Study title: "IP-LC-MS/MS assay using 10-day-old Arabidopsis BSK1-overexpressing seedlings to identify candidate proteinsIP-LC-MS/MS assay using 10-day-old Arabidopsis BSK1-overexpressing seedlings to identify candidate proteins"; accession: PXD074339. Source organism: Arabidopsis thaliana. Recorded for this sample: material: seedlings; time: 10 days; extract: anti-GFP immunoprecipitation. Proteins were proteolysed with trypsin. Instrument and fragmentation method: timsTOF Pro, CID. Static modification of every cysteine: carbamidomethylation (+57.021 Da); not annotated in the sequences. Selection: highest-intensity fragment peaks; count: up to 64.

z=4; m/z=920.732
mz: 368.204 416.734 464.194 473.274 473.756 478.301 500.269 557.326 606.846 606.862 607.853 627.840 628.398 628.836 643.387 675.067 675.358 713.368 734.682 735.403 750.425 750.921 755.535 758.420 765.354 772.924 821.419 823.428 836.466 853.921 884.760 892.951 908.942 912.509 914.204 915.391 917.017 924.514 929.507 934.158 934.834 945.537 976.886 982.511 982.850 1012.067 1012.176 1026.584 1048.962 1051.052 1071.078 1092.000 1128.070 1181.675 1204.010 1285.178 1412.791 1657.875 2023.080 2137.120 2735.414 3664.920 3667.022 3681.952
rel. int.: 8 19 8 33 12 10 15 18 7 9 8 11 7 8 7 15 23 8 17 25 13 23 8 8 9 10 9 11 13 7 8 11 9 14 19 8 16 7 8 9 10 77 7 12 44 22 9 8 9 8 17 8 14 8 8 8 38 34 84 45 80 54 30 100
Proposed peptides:
1. NRDLHVPIPAVAEMNPNVNVFVPPRDGFSGPAPR | tentative
Measured neutral mass: 3678.899 Da
Peak labels: {"368.204": "b6++", "416.734": "b7++", "473.274": "b8++", "557.326": "b10++", "606.846": "b11++", "735.403": "b6", "823.428": "y23+++", "945.537": "b8", "982.511": "y28+++", "1412.791": "b13", "1657.875": "b15", "2023.080": "y19", "2137.120": "y20", "2735.414": "y26"}